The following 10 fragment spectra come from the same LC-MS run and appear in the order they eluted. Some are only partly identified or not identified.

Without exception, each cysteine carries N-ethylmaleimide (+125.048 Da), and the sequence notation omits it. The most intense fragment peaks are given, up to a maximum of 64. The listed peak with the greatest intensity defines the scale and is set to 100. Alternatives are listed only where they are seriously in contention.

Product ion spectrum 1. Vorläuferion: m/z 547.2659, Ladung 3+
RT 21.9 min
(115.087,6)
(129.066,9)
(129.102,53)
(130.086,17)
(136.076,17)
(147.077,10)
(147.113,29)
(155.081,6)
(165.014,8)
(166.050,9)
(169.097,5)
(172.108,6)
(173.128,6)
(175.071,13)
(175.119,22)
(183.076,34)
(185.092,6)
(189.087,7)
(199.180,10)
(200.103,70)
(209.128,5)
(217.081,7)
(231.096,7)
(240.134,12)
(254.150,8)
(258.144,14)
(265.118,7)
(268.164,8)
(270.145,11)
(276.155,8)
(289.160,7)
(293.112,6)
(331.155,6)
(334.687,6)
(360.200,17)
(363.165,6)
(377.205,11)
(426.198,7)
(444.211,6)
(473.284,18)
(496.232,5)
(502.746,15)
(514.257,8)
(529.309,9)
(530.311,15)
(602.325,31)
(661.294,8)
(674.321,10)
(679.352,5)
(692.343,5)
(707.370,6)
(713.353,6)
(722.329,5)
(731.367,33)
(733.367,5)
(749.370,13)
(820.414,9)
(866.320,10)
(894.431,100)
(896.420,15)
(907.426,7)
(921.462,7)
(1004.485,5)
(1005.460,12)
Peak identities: 129.10 [y1-H2O]; 130.09 [y1-NH3]; 147.08 [a2]; 147.11 [y1]; 175.07 [b2]; 258.14 [y2-H2O]; 270.15 [b3-H2O]; 276.16 [y2]; 289.16 [y5^2+]; 377.21 [y3]; 444.21 [b5-H2O]; 502.75 [y10^2+]; 692.34 [y6]; 731.37 [y7-H2O]; 733.37 [y15^2+]; 749.37 [y7]; 820.41 [y8]; 907.43 [y9]; 1004.49 [y10]
Possible identities:
#1 SSLSSSSPSAGDTVTEK, 90%
Intensity explained: 32%
Source protein: Leucine-rich PPR motif-containing protein, mitochondrial (Lrpprc, Q5SGE0)

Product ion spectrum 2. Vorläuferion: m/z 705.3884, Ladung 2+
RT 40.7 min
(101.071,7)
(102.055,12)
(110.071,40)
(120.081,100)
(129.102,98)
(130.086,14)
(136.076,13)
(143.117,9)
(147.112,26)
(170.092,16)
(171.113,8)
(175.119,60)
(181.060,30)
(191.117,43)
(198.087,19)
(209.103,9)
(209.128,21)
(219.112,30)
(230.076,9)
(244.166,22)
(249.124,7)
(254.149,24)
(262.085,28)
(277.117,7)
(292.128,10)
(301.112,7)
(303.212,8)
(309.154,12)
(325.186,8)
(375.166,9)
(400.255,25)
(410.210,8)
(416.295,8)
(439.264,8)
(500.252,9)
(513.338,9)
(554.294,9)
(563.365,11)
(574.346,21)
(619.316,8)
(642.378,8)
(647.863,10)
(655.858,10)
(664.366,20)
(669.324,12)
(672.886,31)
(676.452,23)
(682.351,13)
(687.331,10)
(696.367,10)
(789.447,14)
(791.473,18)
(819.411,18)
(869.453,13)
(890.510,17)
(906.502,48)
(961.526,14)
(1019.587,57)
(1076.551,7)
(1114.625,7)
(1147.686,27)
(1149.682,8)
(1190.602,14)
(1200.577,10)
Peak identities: 120.08 [imm. F]; 175.12 [y1]; 198.09 [b2-CH4SO]; 262.09 [b2]; 303.21 [y2]; 416.30 [y3]; 439.26 [b4-CH4SO]; 554.29 [b5-CH4SO]; 563.37 [y4]; 574.35 [y9^2+]; 647.86 [y10^2+]; 672.89 [p-CH4SO^2+]; 676.45 [y5]; 696.37 [p-NH3^2+]; 791.47 [y6]; 906.50 [y7]; 1019.59 [y8]; 1147.69 [y9]
Possible identities:
#1 NM(+15.99)KLDDLFLKR isolated at M+1, 99%
Intensity explained: 40%
Source protein: Leucine-rich PPR motif-containing protein, mitochondrial (Lrpprc, Q5SGE0)

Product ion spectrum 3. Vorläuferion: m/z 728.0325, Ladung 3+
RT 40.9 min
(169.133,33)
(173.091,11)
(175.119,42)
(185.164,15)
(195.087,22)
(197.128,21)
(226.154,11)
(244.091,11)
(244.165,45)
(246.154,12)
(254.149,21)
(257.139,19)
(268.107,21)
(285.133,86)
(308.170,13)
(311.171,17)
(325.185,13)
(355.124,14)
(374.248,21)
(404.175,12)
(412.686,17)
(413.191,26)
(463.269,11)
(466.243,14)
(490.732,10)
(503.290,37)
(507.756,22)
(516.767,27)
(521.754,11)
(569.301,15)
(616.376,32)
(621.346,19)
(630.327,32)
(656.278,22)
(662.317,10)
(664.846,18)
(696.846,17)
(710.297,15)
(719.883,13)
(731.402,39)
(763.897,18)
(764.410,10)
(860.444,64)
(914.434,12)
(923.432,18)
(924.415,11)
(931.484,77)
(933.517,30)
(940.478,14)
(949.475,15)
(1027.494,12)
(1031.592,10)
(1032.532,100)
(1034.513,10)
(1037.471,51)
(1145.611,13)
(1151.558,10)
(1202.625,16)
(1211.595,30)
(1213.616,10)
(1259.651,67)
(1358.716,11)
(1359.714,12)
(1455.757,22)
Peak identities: 169.13 [int(PV-CO)]; 173.09 [int(TA)]; 175.12 [y1]; 197.13 [int(PV)]; 244.09 [int(QD)]; 246.15 [y2]; 254.15 [int(PVG)]; 257.14 [a2]; 285.13 [b2]; 311.17 [int(PVGG)]; 325.19 [int(APVG)]; 374.25 [y3]; 404.18 [b7-NH3^2+]; 412.69 [b7^2+]; 413.19 [b3]; 466.24 [y8^2+]; 490.73 [b9^2+]; 503.29 [y4]; 507.76 [y9-H2O^2+]; 516.77 [y9^2+]; 616.38 [y5]; 630.33 [y12^2+]; 656.28 [b5]; 719.88 [y14-NH3^2+]; 731.40 [y6]; 763.90 [y15^2+]; 860.44 [y7]; 923.43 [b8]; 931.48 [y8]; 940.48 [y18-H2O^2+]; 949.48 [y18^2+]; 1032.53 [y9]; 1037.47 [b10]; 1145.61 [y10]; 1202.63 [y11]; 1259.65 [y12]; 1358.72 [y13]; 1359.71 [y13 iso1]; 1455.76 [y14]
Possible identities:
#1 FHQDQAPVGGLTAEDIEKAR, 99%
Intensity explained: 73%
Source protein: Atypical kinase COQ8A, mitochondrial (Coq8a, Q5BJQ0)

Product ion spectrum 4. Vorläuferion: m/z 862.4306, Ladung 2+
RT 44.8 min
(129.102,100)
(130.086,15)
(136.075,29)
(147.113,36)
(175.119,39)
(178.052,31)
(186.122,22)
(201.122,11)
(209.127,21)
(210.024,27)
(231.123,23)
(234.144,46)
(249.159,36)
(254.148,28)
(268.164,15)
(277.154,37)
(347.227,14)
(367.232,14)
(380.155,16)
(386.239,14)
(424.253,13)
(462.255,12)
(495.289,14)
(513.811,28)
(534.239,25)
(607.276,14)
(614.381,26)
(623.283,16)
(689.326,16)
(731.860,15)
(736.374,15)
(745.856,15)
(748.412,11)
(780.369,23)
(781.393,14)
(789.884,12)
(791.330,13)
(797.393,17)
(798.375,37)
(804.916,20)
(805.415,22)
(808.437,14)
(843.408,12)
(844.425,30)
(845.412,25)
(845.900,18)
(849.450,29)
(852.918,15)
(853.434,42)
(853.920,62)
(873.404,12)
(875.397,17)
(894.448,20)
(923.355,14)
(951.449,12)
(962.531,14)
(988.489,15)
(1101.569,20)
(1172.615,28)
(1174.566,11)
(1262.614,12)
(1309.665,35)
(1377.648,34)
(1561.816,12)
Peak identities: 129.10 [y1-H2O]; 130.09 [y1-NH3]; 136.08 [imm. Y]; 147.11 [y1]; 186.12 [int(GK)]; 201.12 [int(LS)]; 234.14 [y2]; 249.16 [int(IY-CO)]; 277.15 [int(IY)]; 347.23 [y3]; 462.26 [y4]; 534.24 [b5-H2O]; 623.28 [b6]; 689.33 [b12^2+]; 736.37 [b7]; 745.86 [b13^2+]; 780.37 [b14-H2O^2+]; 804.92 [y14^2+]; 805.42 [y14^2+ iso1]; 849.45 [b8]; 853.43 [p-H2O^2+]; 853.92 [p-NH3^2+]; 875.40 [y7]; 962.53 [b9]; 988.49 [y8]; 1101.57 [y9]; 1172.62 [y10]; 1262.61 [b11]; 1309.67 [y11]; 1377.65 [b12]
Possible identities:
#1 DNGKHALIIYDDLSK plus a sodium ion in place of a proton (+21.982 Da), site not determined, 90%

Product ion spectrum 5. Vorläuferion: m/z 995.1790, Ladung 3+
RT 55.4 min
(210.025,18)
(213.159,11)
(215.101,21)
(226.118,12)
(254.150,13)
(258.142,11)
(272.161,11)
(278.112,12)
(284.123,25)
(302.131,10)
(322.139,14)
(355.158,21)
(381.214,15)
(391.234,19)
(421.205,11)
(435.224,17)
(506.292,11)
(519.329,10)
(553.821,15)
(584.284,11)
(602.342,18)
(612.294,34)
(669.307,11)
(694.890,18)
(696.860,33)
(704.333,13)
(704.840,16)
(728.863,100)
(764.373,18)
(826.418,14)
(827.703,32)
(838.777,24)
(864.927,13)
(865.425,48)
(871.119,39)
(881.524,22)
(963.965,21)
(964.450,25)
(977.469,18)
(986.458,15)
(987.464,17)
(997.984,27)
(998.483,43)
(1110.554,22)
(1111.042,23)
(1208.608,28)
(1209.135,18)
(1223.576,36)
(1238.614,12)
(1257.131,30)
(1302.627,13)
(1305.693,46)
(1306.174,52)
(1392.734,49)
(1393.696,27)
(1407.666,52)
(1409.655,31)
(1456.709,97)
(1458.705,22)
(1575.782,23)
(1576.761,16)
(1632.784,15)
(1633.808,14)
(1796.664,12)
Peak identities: 215.10 [b2]; 258.14 [int(VSA)]; 284.12 [b3-H2O]; 302.13 [b3]; 355.16 [b4-H2O]; 391.23 [int(PPPV)]; 519.33 [int(PPVPK)]; 612.29 [y10^2+]; 704.33 [y12^2+]; 704.84 [y12^2+ iso1]; 865.43 [y15^2+]; 997.98 [y18^2+]; 998.48 [y8]; 1110.55 [y20^2+]; 1208.61 [y22^2+]; 1223.58 [y10]; 1257.13 [y23^2+]; 1305.69 [y24^2+]; 1407.67 [y12]; 1632.78 [y14]
Possible identities:
#1 DVSAPPPVPKPPAPPQPSPQTQTPCPAR isolated at M+1, 90%
Intensity explained: 34%

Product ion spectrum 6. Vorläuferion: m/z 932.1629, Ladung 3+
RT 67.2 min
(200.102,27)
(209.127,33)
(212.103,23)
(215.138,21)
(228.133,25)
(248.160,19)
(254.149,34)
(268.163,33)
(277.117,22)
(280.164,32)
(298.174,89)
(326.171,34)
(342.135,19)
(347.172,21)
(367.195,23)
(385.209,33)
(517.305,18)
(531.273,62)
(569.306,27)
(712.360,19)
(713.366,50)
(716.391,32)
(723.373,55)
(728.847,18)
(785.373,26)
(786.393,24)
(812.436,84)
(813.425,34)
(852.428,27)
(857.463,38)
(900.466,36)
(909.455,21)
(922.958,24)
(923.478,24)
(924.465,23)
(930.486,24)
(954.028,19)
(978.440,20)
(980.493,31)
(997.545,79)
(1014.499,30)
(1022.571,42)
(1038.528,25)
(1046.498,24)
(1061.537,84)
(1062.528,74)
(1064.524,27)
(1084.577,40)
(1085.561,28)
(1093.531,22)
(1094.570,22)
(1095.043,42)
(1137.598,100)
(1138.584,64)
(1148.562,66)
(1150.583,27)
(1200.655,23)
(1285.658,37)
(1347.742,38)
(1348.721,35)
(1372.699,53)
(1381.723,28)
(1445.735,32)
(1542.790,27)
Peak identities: 280.16 [int(SLP-H2O)]; 298.17 [int(SLP)]; 385.21 [int(PSLS)]; 517.31 [y5]; 531.27 [y10^2+]; 569.31 [b10^2+]; 716.39 [y7]; 723.37 [y14^2+]; 857.46 [b16-H2O^2+]; 997.55 [y19-NH3^2+]; 1038.53 [b9]; 1061.54 [y10]; 1094.57 [b20-NH3^2+]; 1137.60 [b10]; 1138.58 [b21^2+]; 1148.56 [y11]; 1347.74 [b12]; 1445.74 [y14]
Possible identities:
#1 SYSLPPHQKVPLPSLSPTM(+15.99)QAGTIAR isolated at M+2, 90%
Intensity explained: 39%
Source protein: Dihydrolipoyllysine-residue acetyltransferase component of pyruvate dehydrogenase complex, mitochondrial (Dlat, P08461)

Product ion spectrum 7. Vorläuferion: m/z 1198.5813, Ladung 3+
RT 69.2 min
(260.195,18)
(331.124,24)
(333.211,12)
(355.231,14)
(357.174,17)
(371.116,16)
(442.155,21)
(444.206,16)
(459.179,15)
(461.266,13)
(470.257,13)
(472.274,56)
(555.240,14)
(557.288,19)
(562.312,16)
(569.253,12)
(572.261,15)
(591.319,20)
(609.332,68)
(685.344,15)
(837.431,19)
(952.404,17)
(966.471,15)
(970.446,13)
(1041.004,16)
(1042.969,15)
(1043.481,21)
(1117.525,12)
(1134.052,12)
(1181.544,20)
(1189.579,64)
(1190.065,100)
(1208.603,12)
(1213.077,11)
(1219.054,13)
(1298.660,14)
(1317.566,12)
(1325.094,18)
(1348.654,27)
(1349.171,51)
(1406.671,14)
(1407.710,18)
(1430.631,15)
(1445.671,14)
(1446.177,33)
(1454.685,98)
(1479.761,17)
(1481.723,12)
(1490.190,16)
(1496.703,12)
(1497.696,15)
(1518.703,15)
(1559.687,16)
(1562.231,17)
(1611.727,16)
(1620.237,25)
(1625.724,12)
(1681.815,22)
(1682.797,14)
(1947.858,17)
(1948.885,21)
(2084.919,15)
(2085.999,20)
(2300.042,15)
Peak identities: 260.20 [y2]; 331.12 [int(QDS)]; 355.23 [b3]; 357.17 [int(LQD)]; 444.21 [int(LQDS)]; 470.26 [b4]; 472.27 [y4]; 557.29 [b5]; 591.32 [y5-H2O]; 609.33 [y5]; 685.34 [b7]; 952.40 [y7]; 1042.97 [y17^2+]; 1134.05 [b22^2+]; 1213.08 [y20^2+]; 1348.65 [y23^2+]; 1445.67 [y25-H2O^2+]; 1446.18 [y25-NH3^2+]; 1454.69 [y25^2+]; 1490.19 [y26^2+]; 1496.70 [y12]; 1497.70 [y12 iso1]; 1518.70 [y27^2+]; 1562.23 [y28^2+]; 1625.72 [y13]; 1947.86 [y16]; 2084.92 [y17]
Possible identities:
#1 LLQDSGAPDGTLNIIHGQHEAVNFICDHPDIK isolated at M+1, 90%
Intensity explained: 45%
Source protein: Methylmalonate-semialdehyde/malonate-semialdehyde dehydrogenase [acylating], mitochondrial (Aldh6a1, Q02253)

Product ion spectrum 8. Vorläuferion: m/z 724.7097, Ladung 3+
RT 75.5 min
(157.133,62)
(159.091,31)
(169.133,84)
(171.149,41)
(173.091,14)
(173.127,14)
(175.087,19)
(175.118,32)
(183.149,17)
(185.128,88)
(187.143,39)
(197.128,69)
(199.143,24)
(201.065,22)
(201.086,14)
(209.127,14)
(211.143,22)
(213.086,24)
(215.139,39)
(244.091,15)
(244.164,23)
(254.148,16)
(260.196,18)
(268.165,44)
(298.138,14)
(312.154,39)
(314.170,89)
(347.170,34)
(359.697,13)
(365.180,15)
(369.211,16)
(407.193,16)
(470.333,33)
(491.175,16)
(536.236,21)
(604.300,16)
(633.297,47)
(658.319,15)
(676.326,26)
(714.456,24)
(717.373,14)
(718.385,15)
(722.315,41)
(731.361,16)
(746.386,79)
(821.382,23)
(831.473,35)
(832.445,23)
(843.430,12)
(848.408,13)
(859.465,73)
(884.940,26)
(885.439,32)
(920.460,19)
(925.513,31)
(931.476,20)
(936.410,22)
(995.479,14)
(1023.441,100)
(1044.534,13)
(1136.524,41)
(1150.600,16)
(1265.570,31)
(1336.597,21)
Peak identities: 159.09 [imm. W]; 171.15 [a2]; 199.14 [b2]; 314.17 [b3]; 347.17 [y2-H2O]; 365.18 [y2]; 658.32 [y5-H2O]; 676.33 [y5]; 848.41 [y7]; 1044.53 [y9]
Possible identities:
#1 VVDSLQLTASNPVATPVDW(+31.99)K, 35%
#2 anything else, 65%

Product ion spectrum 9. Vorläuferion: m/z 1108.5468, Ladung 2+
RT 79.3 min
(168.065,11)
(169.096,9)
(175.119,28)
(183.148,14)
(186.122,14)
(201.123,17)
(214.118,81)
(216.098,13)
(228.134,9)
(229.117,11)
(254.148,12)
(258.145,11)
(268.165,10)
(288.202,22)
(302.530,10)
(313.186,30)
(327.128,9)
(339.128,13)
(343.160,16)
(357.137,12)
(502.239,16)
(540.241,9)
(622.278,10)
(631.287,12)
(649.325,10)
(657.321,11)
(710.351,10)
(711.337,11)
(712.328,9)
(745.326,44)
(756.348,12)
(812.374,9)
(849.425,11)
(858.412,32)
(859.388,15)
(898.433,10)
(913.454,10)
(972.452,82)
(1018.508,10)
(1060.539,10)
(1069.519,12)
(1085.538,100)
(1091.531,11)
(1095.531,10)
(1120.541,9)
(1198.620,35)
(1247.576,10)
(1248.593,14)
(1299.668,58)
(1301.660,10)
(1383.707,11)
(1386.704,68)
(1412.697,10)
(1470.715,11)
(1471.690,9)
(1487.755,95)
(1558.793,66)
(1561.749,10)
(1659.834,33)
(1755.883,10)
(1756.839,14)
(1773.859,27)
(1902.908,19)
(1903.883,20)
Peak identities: 175.12 [y1]; 186.12 [a2]; 201.12 [int(VE-CO)]; 214.12 [b2]; 216.10 [int(NT)]; 228.13 [int(LN)]; 229.12 [int(VE)]; 313.19 [b3]; 343.16 [int(NVE)]; 502.24 [y3]; 631.29 [y4]; 657.32 [b6]; 710.35 [b7-H2O]; 711.34 [b7-NH3]; 745.33 [y5]; 812.37 [b8-NH3]; 858.41 [y6]; 898.43 [b9-H2O]; 972.45 [y7]; 1085.54 [y8]; 1198.62 [y9]; 1299.67 [y10]; 1386.70 [y11]; 1470.72 [y12-NH3]; 1487.76 [y12]; 1558.79 [y13]; 1659.83 [y14]; 1755.88 [y15-H2O]; 1756.84 [y15-NH3]; 1773.86 [y15]; 1902.91 [y16]
Possible identities:
#1 VNVENTATSTILNINECVR isolated at M+1, 90%
Intensity explained: 73%
Source protein: Titin (Ttn, A0A8I5ZUN3)

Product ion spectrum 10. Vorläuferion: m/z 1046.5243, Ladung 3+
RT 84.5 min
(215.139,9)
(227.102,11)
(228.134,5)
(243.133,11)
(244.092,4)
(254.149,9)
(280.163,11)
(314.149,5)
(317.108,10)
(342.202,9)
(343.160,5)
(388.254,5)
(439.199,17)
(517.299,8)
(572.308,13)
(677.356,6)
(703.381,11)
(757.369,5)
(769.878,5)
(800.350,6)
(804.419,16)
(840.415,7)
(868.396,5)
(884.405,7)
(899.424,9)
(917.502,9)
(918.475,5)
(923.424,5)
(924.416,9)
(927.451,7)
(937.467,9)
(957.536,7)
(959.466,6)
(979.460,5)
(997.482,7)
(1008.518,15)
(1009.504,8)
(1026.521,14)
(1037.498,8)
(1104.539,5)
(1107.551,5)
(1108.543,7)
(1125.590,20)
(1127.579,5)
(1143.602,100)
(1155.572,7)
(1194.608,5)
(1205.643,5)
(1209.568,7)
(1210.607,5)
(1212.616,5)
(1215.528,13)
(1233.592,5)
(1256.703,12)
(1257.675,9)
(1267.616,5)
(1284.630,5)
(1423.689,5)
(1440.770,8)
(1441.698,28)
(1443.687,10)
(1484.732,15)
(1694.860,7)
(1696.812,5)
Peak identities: 215.14 [int(LT)]; 227.10 [int(PE)]; 243.13 [int(EL)]; 317.11 [int(SGGD)]; 388.25 [y3]; 439.20 [int(PLC)]; 517.30 [y4]; 572.31 [y9^2+]; 677.36 [b6]; 703.38 [y5]; 769.88 [b15^2+]; 804.42 [y6]; 840.42 [b7]; 917.50 [y7]; 927.45 [b8]; 997.48 [y17-NH3^2+]; 1008.52 [b9-H2O]; 1026.52 [b9]; 1125.59 [b10]; 1143.60 [y9]; 1194.61 [b11-H2O]; 1212.62 [b11]; 1256.70 [y10]; 1423.69 [b14-H2O]; 1441.70 [b14]; 1484.73 [y11]; 1694.86 [y13]
Possible identities:
#1 LLPDHTYSVVSGGDPLCIPELTWEQLK isolated at M+2, 99%
Intensity explained: 60%
Source protein: Presequence protease, mitochondrial (Pitrm1, A0A0G2K6D5)

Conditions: Sample source (organism): Rattus norvegicus. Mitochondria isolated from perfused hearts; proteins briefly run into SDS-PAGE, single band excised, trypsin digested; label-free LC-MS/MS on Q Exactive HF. Proteins were digested with trypsin. The experiment used Q Exactive HF as its mass spectrometer.